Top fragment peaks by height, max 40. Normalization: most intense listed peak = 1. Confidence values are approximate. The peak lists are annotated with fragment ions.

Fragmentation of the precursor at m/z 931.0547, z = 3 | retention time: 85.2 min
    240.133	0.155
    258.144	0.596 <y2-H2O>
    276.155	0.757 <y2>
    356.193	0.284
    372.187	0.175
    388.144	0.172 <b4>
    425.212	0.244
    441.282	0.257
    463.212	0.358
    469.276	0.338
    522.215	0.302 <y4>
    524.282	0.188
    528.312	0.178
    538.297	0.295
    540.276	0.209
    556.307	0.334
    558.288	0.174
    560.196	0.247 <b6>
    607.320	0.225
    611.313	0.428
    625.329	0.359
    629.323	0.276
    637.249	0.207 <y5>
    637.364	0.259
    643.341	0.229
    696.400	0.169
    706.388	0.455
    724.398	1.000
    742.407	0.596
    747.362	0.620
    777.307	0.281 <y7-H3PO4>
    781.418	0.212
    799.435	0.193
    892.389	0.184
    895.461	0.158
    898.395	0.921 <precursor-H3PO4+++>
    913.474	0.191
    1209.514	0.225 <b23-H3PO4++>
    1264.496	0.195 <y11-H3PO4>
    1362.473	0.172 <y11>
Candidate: DGNTGDIKEEGTLVDEDKGT(ph)DMDEK (confidence 85%)
Molecular formula: C108H176N29O53PS; Monoisotopic mass: 2790.1427 Da; Mass error: -0.1 ppm; Cleavages seen: 6 of 24; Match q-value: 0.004

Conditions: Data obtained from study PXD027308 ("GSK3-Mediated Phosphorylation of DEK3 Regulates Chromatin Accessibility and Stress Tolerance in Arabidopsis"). Source species: Arabidopsis thaliana. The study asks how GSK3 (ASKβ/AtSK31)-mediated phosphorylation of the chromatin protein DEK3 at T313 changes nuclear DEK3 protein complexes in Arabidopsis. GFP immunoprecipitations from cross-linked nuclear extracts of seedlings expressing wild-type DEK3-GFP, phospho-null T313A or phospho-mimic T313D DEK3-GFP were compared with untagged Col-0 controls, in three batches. The sample: material: seedling nuclei; time: 10 days old; genotype: DEK3 T313A-GFP (phospho-null); treatment: GFP immunoprecipitation; extract: anti-GFP pull-down of cross-linked nuclear extract. The sample was digested using trypsin. The spectra come from Q Exactive, and fragmentation was by HCD.